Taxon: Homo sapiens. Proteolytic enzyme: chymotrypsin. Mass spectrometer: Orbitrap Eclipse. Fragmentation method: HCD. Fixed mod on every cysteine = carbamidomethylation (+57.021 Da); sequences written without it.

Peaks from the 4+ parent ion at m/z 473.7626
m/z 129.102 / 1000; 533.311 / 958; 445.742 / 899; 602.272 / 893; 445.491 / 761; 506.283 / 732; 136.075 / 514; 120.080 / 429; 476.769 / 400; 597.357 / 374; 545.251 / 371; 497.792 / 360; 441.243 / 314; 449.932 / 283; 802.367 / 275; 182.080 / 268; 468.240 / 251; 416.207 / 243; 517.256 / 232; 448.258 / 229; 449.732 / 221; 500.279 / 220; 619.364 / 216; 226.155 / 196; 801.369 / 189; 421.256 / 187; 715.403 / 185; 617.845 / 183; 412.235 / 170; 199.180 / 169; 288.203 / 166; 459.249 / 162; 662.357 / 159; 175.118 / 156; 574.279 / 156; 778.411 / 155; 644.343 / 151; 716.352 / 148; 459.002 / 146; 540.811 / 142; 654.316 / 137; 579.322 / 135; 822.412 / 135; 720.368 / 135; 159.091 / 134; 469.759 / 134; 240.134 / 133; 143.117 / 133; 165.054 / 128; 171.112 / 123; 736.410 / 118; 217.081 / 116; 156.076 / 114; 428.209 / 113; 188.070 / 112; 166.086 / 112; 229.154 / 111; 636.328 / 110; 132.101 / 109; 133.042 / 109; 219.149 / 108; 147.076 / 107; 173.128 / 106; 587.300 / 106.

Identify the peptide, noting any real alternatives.
RVCEGPKAVAAPRPDRL [99%]

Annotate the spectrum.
{"b2-NH3++": 120.08, "y1": 132.10, "C(cam) immonium": 133.04, "int AAP": 240.13, "y2": 288.20, "b3": 416.21, "y8++": 448.26, "b8++": 449.73, "y13+++": 449.93, "y9++": 497.79, "y4": 500.28, "a4": 517.26, "y10++": 533.31, "b4": 545.25, "a5": 574.28, "y16+++": 579.32, "y11++": 597.36, "b5": 602.27, "y6-NH3": 736.41}

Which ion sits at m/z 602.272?
The peak at m/z 602.272 is assigned to b5, which represents the first 5 residues (RVCEG), charge 1+.